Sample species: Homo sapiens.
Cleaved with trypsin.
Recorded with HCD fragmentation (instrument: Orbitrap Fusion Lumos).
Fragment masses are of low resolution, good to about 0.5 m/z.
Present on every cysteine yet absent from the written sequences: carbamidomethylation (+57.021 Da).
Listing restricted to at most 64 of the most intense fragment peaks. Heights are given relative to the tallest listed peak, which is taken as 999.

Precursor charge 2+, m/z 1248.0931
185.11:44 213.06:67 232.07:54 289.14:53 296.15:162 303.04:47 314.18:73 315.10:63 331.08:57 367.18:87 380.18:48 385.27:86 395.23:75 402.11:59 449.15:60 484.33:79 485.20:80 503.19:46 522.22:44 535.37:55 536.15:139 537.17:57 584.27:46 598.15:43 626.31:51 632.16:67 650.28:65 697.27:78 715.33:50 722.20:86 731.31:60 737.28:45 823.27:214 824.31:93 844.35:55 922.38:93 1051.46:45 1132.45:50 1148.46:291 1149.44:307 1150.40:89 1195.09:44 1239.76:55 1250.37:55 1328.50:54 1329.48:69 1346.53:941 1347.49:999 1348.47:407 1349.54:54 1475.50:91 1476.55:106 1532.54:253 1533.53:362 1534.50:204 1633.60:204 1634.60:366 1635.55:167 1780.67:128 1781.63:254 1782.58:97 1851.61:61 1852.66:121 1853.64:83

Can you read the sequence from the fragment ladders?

The precursor at m/z 1248.0931, charge 2+, has a neutral mass of 2494.172 Da.

Beginning at water plus a proton (19.018), read the y ions from the C-terminus:
y2 232.07: +213.05 = a gap that fits G + R, or N + V (order open)
y3 289.14: +57.07 = G
y4 449.15: +160.01 = C(+57.02)
y5 536.15: +87.00 = S
y6 722.20: +186.05 = W
y7 823.27: +101.07 = T
y8 922.38: +99.11 = V
y9 1051.46: +129.08 = E
y10 1148.46: +97.00 = P
y12 1346.53: +198.07 = a gap that fits P + T, or V + V (order open)
y13 1475.50: +128.97 = E
y14 1532.54: +57.04 = G
y15 1633.60: +101.06 = T
y16 1780.67: +147.07 = F
y17 1851.61: +70.94 = A
Last y -> MH+ (whole peptide): 643.57 = a gap, not read here

b ladder from the N-terminus, baseline proton = 1.007:
b2 213.06: +212.05 = a gap that fits D + P, or L/I + V (order open)
b3 314.18: +101.12 = T
b5 484.33: +170.15 = a gap that fits A + V, or G + L/I (order open)
b7 715.33: +231.00 = a gap that fits A + C(+57.02) (order open)
b? 1149.44: +434.11 = a gap, not read here
b? 1347.49: +198.05 = a gap that fits P + T, or V + V (order open)

The complement of y 1851.61 lies 160.25 from b 484.33: C(+57.02)

What the steps support is (212.05 Da)T(170.15 Da)CAFTGE(198.05 Da)PEVTWSCG(213.05 Da); they leave the rest open.

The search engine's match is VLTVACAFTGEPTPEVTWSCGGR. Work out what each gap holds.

212.05: VL, 212.152 by calculation
170.15: VA, 170.106 by calculation
198.05: PT, 198.100 by calculation
213.05: GR, 213.123 by calculation
Its calculated mass is 2494.162 Da, and the precursor gives 2494.172.

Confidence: confident
Matched peaks:
y2: 232.07
y3: 289.14
y4: 449.15
y5: 536.15
y6: 722.20
y7: 823.27
y8: 922.38
y9: 1051.46
y10: 1148.46
y12: 1346.53
y13: 1475.50
y14: 1532.54
y15: 1633.60
y16: 1780.67
y17: 1851.61
b2: 213.06
b3: 314.18
b5: 484.33
b7: 715.33
b11: 1149.44
b13: 1347.49
y12-H2O: 1328.50
b3-H2O: 296.15
b4-H2O: 395.23
b6-H2O: 626.31
b7-H2O: 697.27
b8-H2O: 844.35
a2: 185.11
a4: 385.27
y5+i: 537.17
y7+i: 824.31
b11+i: 1150.40
b13+i: 1348.47